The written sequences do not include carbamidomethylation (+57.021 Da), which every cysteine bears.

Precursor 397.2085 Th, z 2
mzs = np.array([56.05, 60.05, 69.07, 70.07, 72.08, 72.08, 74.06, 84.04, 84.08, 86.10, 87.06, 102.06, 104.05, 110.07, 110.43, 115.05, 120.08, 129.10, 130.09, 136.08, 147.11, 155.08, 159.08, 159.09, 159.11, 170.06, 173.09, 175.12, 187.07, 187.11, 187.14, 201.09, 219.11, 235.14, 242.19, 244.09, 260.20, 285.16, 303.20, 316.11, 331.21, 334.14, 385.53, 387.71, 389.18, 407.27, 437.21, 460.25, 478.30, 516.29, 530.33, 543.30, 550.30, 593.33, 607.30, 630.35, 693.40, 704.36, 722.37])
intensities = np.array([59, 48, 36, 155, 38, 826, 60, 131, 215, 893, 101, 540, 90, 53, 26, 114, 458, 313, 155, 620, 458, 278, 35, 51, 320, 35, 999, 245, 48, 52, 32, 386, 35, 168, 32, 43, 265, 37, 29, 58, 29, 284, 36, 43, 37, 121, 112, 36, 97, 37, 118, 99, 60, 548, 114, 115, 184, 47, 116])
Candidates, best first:
1) AEDAFLK [high, 99%]
Elemental formula: C36H56N8O12; Theoretical neutral mass: 792.4018 Da; Protein: Adenosylhomocysteinase (AHC3, B8C553); Residues whose order the peaks leave open: none
Assigned peaks: imm E-H2O at 84.04 | imm K-NH3 at 84.08 | imm L/I at 86.10 | imm E at 102.06 | imm F at 120.08 | y_1-H2O+ at 129.10 | y_1-NH3+ at 130.09 | y_1+ at 147.11 | int. DA-CO at 159.08 | a_2+ at 173.09 | int. DA at 187.07 | b_2+ at 201.09 | int. AF at 219.11 | y_2-H2O+ at 242.19 | y_2+ at 260.20 | b_3+ at 316.11 | int. DAF at 334.14 | y_3+ at 407.27 | y_4+ at 478.30 | y_5+ at 593.33 | y_6-H2O+ at 704.36 | y_6+ at 722.37

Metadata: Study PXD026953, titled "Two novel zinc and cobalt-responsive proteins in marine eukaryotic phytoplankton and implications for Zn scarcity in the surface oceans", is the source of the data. Sample conditions: organism: Thalassiosira pseudonana; strain: CCMP1335; material: whole cells; treatment: zinc added (no cobalt); time: log phase; medium: EDTA-buffered trace metal seawater medium. For digestion, trypsin was used. For these measurements the instrument was Q Exactive.